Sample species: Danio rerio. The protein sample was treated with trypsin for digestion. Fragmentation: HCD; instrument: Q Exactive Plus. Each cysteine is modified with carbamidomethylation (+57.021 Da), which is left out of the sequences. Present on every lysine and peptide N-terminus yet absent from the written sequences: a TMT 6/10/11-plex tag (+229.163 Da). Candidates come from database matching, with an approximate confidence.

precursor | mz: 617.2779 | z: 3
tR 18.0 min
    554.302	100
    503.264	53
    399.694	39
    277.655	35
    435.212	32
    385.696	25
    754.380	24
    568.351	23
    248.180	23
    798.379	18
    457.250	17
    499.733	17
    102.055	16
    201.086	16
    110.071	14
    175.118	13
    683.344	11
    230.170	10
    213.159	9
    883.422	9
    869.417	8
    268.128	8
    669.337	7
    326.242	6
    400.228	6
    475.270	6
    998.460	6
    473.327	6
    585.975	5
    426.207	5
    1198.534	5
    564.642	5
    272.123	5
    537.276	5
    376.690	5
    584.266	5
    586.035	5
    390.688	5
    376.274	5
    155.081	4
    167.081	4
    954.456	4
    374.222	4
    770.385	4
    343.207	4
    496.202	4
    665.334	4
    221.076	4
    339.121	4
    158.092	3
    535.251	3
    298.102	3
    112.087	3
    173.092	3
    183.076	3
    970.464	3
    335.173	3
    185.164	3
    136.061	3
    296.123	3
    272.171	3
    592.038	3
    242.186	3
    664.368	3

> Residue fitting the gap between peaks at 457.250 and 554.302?
Gap: 97.052 | Match: proline (P) | Residue mass: 97.053

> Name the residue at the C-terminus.
R (arginine).

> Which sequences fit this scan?
1. GSEPS(ph)EAEAEPGGPAR (0.99)

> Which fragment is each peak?
y1 at 175.118 | y3 at 343.207 | y4 at 400.228 | y5 at 457.250 | y6 at 554.302 | y6^2 at 277.655 | y7 at 683.344 | y8 at 754.380 | y9 at 883.422 | y10 at 954.456 | b2 at 374.222 | b3 at 503.264 | y1-NH3 at 158.092 | y6-NH3 at 537.276 | y7-H2O at 665.334 | b5-H3PO4 at 669.337 | b6-H3PO4 at 798.379 | b7-H3PO4 at 869.417 | b8-H3PO4 at 998.460 | b10-H3PO4 at 1198.534 | a3 at 475.270 | PG internal at 155.081 | EA-CO internal at 173.092 | EA-H2O internal at 183.076 | EA internal at 201.086 | AEA internal at 272.123 | imm(E) at 102.055 | imm(R-NH3) at 112.087 | intact tag at 230.170

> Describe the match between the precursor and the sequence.
From the calculated m/z, 617.2771, an error of +1.3 ppm follows.

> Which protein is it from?
G1 to S phase transition 1 (gspt1l, Q7T358), residues 99 to 114.